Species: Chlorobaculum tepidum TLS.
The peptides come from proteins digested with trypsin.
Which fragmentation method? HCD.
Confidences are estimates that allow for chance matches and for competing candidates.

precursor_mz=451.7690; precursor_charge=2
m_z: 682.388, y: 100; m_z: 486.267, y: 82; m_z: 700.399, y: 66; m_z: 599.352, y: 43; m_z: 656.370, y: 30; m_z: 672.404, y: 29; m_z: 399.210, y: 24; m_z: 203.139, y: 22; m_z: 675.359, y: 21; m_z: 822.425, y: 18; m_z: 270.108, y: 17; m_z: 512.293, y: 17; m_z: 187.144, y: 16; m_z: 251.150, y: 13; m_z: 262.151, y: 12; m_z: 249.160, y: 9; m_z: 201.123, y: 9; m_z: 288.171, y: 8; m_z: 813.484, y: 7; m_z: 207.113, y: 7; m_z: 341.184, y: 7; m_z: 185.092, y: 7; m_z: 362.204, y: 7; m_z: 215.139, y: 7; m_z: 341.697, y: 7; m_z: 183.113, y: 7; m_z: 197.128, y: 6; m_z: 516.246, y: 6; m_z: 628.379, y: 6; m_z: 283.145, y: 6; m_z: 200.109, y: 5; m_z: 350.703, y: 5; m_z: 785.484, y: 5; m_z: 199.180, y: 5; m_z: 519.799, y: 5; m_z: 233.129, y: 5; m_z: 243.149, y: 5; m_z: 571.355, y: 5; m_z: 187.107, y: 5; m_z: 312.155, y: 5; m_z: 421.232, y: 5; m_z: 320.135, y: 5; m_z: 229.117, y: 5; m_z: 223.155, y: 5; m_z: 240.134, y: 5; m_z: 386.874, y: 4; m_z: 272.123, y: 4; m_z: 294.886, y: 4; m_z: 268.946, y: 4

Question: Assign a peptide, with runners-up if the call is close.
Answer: RTIDLTLA, firm, 98%

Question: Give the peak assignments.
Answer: 187.144: int. TI-CO, 197.128: int. TI-H2O, 201.123: int. ID-CO, 203.139: y2, 215.139: int. TI, 229.117: int. ID, 341.697: b6-H2O 2+, 350.703: b6 2+, 486.267: b4, 571.355: a5, 599.352: b5, 672.404: a6, 682.388: b6-H2O, 700.399: b6, 785.484: a7, 813.484: b7

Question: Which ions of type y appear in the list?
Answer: y2.